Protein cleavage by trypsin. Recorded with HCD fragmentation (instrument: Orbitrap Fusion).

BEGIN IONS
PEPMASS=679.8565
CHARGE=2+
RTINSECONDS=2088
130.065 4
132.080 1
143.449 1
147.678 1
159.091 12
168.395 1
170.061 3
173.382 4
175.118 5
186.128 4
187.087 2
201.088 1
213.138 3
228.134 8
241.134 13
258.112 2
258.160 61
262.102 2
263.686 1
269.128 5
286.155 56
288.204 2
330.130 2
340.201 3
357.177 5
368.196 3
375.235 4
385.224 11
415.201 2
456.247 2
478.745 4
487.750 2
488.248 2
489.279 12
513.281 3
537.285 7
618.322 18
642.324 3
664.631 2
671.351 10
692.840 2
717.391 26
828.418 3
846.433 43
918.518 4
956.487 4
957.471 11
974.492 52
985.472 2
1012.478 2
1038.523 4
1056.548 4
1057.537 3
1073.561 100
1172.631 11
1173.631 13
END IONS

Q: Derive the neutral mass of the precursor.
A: Result 1357.698 Da; calc: (m/z − 1.00728) × 2.

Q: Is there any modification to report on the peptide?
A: None to report.

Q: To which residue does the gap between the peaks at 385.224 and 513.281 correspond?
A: Between the peaks lies a gap of 128.057, matching glutamine (Q), for which the residue mass is 128.059.

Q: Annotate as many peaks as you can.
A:
immonium W: 159.091
y1: 175.118
int(VQ): 228.134
a2: 258.160
b2: 286.155
y2: 288.204
int(VQE): 357.177
y3: 375.235
b3: 385.224
int(VVQE): 456.247
y8-H2O(2+): 478.745
y8(2+): 487.750
y8(2+)+i: 488.248
y4: 489.279
b4: 513.281
y9(2+): 537.285
y5: 618.322
b5: 642.324
precursor-NH3(2+): 671.351
y6: 717.391
y7-H2O: 828.418
y7: 846.433
y8-H2O: 956.487
y8-NH3: 957.471
y8: 974.492
y9: 1073.561
y10: 1172.631
y10+i: 1173.631

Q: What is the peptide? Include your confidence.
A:
1) WVVQEVENSLR | 99%

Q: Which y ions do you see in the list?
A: y1, y2, y3, y4, y5, y6, y7, y8, y9 and y10.

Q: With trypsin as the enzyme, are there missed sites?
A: No, none.

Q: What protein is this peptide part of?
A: General stress protein 69 (yhdN2, A0A0D8FV13), residues 105 to 115.

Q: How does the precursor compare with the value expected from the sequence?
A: The computed m/z is 679.8568; the error is therefore -0.4 ppm.